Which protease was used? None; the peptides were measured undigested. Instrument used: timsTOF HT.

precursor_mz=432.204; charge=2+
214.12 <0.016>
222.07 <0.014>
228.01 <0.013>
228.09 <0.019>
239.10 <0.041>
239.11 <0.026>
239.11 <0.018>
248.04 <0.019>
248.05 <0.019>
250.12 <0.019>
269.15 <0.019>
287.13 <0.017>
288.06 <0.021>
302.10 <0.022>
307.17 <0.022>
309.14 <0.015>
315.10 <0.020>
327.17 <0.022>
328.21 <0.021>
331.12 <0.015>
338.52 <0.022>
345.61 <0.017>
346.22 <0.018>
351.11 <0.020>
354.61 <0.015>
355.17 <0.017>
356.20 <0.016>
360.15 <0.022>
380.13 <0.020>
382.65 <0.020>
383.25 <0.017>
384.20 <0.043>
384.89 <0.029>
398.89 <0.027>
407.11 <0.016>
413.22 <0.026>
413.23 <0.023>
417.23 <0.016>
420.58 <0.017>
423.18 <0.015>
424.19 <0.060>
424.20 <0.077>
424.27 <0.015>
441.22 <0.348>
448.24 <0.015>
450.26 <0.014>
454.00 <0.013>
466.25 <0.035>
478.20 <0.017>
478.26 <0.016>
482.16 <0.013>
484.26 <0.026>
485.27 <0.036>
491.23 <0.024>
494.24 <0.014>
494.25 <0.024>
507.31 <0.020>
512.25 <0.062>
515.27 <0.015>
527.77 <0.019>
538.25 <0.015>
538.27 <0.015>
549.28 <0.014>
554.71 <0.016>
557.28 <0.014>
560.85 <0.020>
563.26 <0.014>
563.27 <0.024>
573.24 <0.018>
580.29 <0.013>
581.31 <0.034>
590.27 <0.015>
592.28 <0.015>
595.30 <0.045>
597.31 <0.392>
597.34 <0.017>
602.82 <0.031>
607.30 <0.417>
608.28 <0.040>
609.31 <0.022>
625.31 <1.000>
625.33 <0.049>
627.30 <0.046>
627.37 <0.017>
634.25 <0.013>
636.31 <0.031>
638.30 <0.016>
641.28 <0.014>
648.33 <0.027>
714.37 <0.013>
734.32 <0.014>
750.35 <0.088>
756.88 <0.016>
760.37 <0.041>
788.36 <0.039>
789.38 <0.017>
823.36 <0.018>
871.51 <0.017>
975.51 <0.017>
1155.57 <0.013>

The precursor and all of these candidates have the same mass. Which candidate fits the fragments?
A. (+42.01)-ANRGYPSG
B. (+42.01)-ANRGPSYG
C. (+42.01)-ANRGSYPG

The answer is B. Matching b and y ions: 6 for A, 9 for B and 6 for C.

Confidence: near certain, 99%
Marked peaks:
ion	m/z
b6	625.31
b6-H2O	607.30
a6	597.31
b4	441.22
y7	750.35
b4-NH3	424.20
b3	384.20
a7	760.37
y2	239.10
b6-NH3	608.28
b7	788.36
y6	636.31
a4	413.22
a3	356.20
y4	423.18
b5	538.27